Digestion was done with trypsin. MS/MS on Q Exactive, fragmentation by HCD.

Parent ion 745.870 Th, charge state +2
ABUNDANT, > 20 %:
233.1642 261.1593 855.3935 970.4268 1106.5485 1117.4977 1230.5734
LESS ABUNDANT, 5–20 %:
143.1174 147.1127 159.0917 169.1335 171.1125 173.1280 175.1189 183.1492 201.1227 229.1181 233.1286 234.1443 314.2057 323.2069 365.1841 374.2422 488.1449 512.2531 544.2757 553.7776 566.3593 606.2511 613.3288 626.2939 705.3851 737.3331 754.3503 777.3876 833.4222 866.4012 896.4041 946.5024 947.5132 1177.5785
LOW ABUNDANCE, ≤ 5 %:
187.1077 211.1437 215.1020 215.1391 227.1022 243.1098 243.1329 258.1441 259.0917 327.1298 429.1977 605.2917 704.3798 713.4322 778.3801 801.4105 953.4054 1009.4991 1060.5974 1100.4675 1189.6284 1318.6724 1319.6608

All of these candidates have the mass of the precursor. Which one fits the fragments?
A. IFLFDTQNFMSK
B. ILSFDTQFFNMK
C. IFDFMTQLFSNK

(A)

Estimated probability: 99%
Peak identities: {"233.1642": "a2", "261.1593": "b2", "1117.4977": "y9", "970.4268": "y8", "1230.5734": "y10", "855.3935": "y7", "626.2939": "y5", "512.2531": "y4", "147.1127": "y1", "374.2422": "b3", "234.1443": "y2", "365.1841": "y3", "754.3503": "y6", "737.3331": "y6-NH3", "243.1098": "internal-QN", "953.4054": "y8-NH3", "1100.4675": "y9-NH3"}